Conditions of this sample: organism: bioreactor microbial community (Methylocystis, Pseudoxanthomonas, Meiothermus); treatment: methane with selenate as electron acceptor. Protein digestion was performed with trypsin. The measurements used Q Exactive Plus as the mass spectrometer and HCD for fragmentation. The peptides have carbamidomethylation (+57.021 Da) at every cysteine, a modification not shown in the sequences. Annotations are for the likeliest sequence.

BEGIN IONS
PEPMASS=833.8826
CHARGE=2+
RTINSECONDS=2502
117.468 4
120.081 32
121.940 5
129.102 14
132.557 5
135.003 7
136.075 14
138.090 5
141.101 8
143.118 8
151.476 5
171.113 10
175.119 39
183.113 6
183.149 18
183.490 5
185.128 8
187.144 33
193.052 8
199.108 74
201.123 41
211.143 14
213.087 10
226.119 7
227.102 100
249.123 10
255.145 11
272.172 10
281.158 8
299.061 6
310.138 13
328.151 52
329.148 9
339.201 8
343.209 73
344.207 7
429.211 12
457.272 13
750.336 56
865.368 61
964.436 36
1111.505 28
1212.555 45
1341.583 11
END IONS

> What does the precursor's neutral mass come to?
Computed: 1665.751 Da. Method: (m/z − 1.00728) × 2.

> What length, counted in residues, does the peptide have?
Peptide length = 14 residues.

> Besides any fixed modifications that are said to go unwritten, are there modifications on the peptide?
None to report.

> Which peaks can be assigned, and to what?
m/z 175.12: y1 +R
m/z 272.17: y2 +P
m/z 343.21: y3 +A
m/z 750.34: y6 +YED
m/z 865.37: y7 +D
m/z 964.44: y8 +V
m/z 1111.51: y9 +F
m/z 1212.56: y10 +T
m/z 1341.58: y11 +E
m/z 255.15: y2-NH3
m/z 201.12: a2
m/z 183.15: internal-LP-CO
m/z 199.11: internal-PE-CO
m/z 211.14: internal-LP
m/z 227.10: internal-PE
m/z 249.12: internal-TF
m/z 310.14: internal-PET-H2O
m/z 328.15: internal-PET
m/z 120.08: immonium F
m/z 136.08: immonium Y

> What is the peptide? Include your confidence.
DLPETFVDYEDAPR
Probability correct: 99%

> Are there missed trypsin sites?
No.

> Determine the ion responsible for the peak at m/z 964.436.
The peak at m/z 964.436 is assigned to y8, which represents the last 8 residues (VDYEDAPR), charge 1+.

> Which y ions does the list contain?
y1, y2, y3, y6, y7, y8, y9, y10 and y11.